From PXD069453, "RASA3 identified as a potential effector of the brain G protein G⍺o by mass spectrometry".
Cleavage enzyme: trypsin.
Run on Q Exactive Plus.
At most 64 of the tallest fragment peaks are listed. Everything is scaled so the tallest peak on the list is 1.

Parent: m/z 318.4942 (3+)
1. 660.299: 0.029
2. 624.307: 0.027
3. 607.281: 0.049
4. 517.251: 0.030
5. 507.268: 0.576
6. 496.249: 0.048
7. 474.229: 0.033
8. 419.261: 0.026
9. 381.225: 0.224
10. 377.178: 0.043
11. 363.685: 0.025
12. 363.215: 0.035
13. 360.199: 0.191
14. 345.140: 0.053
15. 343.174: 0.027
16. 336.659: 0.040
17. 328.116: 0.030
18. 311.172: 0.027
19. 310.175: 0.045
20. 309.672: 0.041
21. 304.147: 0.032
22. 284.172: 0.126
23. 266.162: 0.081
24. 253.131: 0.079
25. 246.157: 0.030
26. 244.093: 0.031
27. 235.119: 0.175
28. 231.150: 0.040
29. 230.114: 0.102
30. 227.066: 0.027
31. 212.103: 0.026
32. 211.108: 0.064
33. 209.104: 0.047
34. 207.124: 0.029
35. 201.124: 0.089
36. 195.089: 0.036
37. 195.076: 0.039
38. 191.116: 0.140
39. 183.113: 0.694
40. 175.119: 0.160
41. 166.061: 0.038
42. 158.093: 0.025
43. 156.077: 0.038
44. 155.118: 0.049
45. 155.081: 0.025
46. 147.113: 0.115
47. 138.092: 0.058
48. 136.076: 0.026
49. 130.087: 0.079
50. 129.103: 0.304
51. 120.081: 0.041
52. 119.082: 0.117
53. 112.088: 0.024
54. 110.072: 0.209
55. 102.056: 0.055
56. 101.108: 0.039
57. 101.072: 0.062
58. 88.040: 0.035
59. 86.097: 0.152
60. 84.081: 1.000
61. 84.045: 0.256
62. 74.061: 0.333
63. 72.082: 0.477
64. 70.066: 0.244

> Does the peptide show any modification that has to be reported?
Nope.

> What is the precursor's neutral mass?
From (m/z − 1.00728) × 3 we get 952.461 Da.

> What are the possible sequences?
EVTQDPHK
Probability correct: 99%

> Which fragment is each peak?
147.113 y1, 74.061 y1++, 284.172 y2, 381.225 y3, 191.116 y3++, 496.249 y4, 624.307 y5, 129.103 y1-H2O, 130.087 y1-NH3, 266.162 y2-H2O, 363.215 y3-H2O, 607.281 y5-NH3, 304.147 y5-NH3++, 211.108 b2-H2O, 102.056 a1, 201.124 a2, 345.140 int TQD, 70.066 imm. P, 72.082 imm. V, 84.045 imm. E-H2O, 84.081 imm. K-NH3, 88.040 imm. D, 101.072 imm. Q, 101.108 imm. K, 110.072 imm. H